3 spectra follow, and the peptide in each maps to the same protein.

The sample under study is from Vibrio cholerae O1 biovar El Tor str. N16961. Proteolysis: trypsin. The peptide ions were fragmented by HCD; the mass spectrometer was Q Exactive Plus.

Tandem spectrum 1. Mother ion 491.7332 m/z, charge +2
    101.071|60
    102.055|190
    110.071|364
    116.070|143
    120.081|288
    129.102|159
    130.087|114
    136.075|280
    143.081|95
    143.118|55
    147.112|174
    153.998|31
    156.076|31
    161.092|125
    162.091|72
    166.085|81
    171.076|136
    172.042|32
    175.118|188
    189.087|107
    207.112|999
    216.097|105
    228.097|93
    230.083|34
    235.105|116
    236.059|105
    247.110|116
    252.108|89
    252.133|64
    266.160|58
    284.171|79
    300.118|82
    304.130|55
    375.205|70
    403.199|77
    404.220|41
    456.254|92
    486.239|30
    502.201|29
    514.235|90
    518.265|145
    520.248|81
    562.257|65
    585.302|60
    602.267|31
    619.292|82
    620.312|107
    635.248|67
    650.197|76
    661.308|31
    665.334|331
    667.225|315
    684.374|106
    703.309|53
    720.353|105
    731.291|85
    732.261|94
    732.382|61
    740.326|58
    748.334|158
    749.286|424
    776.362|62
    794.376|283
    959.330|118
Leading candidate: STEFNTQR 99%
Fragment annotation: y1 (175.12), y3 (404.22), y4 (518.27), y5 (665.33), y6 (794.38), b2 (189.09), y6-18 (776.36), b2-18 (171.08), b3-18 (300.12), a2 (161.09), Q immonium (101.07), E immonium (102.06), F immonium (120.08)

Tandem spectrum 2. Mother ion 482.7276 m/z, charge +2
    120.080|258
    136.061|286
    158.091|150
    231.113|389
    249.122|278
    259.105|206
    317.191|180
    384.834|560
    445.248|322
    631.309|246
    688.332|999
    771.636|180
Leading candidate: EFGGEQAAR 99%
Fragment annotation: y3 (317.19), y4 (445.25), y6 (631.31), y7 (688.33), y1-17 (158.09), b2-18 (259.11), a2 (249.12), F immonium (120.08)

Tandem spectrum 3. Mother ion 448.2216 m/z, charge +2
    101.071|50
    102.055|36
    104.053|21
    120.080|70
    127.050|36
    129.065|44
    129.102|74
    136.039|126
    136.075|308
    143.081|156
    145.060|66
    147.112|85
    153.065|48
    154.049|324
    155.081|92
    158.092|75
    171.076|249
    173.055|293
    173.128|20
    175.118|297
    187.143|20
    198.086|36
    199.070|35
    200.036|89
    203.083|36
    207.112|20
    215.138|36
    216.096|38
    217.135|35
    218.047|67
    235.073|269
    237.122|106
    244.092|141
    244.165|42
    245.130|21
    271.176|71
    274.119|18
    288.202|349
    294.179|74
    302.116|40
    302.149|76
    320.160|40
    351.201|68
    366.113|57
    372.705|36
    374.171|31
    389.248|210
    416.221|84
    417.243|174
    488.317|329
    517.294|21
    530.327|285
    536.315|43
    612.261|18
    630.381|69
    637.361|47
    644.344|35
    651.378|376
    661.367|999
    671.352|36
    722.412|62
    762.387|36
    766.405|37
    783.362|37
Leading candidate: SM(ox)MIEIR 99%
Fragment annotation: y1 (175.12), y2 (288.20), y3 (417.24), y4 (530.33), y5 (661.37), b2 (235.07), b3 (366.11), y1-17 (158.09), y2-17 (271.18), y5-17 (644.34), b2-64 (171.08), b3-64 (302.12), parent-64^2 (416.22), internal MIE (374.17), E immonium (102.06), M immonium (104.05)

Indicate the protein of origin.
Succinate dehydrogenase flavoprotein subunit (VC_2089, Q9KQB1).

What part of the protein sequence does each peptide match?
EFGGEQAAR (125-133), SMMIEIR (292-298), STEFNTQR (503-510).

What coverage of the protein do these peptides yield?
The peptides cover 24 of the 588 residues, i.e. 4%.